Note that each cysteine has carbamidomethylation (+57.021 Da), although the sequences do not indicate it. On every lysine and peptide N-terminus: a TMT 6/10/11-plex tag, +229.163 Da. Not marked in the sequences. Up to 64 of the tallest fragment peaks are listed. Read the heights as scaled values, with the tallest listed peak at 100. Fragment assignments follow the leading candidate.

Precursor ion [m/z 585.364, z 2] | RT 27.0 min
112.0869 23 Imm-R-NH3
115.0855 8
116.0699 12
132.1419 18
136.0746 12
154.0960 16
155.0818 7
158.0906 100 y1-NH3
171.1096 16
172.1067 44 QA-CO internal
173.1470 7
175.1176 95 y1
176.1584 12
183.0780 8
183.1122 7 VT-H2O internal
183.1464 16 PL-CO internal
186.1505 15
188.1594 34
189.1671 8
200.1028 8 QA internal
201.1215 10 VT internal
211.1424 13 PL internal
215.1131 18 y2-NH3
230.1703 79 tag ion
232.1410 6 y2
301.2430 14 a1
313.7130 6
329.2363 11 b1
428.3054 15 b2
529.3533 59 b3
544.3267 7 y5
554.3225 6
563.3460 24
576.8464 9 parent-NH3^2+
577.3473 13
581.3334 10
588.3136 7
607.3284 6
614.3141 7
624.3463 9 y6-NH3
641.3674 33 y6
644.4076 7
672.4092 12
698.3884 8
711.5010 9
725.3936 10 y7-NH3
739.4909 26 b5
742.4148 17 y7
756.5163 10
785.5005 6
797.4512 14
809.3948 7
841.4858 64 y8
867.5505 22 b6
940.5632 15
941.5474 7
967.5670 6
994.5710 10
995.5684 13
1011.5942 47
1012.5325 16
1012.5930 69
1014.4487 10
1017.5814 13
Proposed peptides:
* VVTPLQAGR - very high, 99%
PTMs: only the fixed ones
Formula: C49[13C]4H93N14[15N]O14
Monoisotopic mass: 1168.7131 Da
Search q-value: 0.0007
Precursor neutral mass: 1168.713 Da

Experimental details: Conditions of this sample: organism: Haematococcus pluvialis; material: extracellular vesicles from culture medium; treatment: high light (350 µmol/m2/s) and sodium acetate (45 mM) stress; extract: exosome protein extraction kit, tryptic peptides; method: TMT labelling, HPLC fractionation, LC-MS/MS. Protease used: trypsin.